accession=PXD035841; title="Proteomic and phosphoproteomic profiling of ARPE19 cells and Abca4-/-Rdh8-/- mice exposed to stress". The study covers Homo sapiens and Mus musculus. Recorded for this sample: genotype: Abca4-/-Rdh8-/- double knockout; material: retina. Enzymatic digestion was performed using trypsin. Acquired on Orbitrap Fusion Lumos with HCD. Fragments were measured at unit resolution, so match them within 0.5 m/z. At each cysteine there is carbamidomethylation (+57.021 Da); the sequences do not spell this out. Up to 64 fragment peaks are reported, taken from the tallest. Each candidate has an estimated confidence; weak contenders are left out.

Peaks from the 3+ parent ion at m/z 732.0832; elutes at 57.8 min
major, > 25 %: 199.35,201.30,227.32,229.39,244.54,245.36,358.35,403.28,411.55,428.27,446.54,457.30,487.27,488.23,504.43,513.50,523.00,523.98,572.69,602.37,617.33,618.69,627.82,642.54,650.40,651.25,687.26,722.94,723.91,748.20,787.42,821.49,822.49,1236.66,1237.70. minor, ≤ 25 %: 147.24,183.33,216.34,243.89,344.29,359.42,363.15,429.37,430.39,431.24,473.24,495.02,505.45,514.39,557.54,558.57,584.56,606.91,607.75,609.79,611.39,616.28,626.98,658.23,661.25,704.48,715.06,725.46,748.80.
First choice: SLHSAGPPLLAVSAAPPAQ(deam)PLAK, probability 60%; or SLHSAGPPLLAVSAAPPAQPLAK via the M+1 peak, probability 30%
Identified fragments, taking the likeliest candidate:
m/z 523.00: b11^2
m/z 821.49: y17^2
m/z 487.27: b10^2
m/z 201.30: b2
m/z 572.69: b12^2
m/z 642.54: b14-18^2
m/z 651.25: b14^2
m/z 428.27: y4
m/z 650.40: b7
m/z 687.26: b15^2
m/z 363.15: y7^2
m/z 725.46: y7
m/z 557.54: y5
m/z 606.91: b13-18^2
m/z 611.39: y13^2 or y6-17
m/z 147.24: y1
m/z 616.28: b13^2